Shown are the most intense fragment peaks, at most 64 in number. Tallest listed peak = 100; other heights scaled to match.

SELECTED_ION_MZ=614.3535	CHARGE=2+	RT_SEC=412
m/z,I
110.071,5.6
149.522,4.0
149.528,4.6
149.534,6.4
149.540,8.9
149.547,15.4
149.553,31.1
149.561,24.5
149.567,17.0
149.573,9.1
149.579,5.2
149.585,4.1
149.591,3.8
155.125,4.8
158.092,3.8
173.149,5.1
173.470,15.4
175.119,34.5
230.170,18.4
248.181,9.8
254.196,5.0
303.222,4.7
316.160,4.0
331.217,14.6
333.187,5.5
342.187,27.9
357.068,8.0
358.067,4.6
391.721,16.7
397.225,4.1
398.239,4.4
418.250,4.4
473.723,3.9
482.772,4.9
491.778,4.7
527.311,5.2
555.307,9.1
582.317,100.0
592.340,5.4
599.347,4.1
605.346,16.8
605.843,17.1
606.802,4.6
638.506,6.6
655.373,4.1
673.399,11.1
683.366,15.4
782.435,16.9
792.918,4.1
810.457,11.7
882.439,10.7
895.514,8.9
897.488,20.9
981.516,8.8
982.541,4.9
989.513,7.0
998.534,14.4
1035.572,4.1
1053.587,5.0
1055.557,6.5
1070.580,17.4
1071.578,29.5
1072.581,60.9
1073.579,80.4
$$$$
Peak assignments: imm H (110.071), y1-NH3+ (158.092), y1+ (175.119), cleaved tag (230.170), a1+ (303.222), y3-NH3+ (316.160), b1+ (331.217), y3+ (333.187), b4++ (342.187), b5++ (391.721), b2+ (418.250), b7-H2O++ (482.772), b7++ (491.778), a3+ (527.311), b3+ (555.307), parent-H2O++ (605.346), parent-NH3++ (605.843), a4+ (655.373), y6+ (673.399), b4+ (683.366), b5+ (782.435), y7+ (810.457), b6+ (895.514), y8+ (897.488), b7+ (982.541), b8-H2O+ (1035.572), b8+ (1053.587)
Suggested sequence: [TMT6plex]-TSHQVISAR [almost certain]
Elemental formula: C49[13C]4H91N16[15N]O16; Matched intensity: 35%; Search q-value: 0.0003; Protein: Monooxygenase-like protein (CTHT_0060950, G0SF64); Measured neutral mass: 1226.692 Da; Order taken from the database: none

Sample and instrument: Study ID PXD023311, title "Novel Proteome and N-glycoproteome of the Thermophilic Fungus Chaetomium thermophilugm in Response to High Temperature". Organism(s): Thermochaetoides thermophila. Recorded for this sample: strain: CGMCC 3.17990; material: mycelium; medium: CCM medium; time: 3 days growth; temperature: 30, 50 and 55 °C mixed in one TMT set; fraction: 13. Cleavage enzyme: trypsin. Measured on Q Exactive Plus (HCD).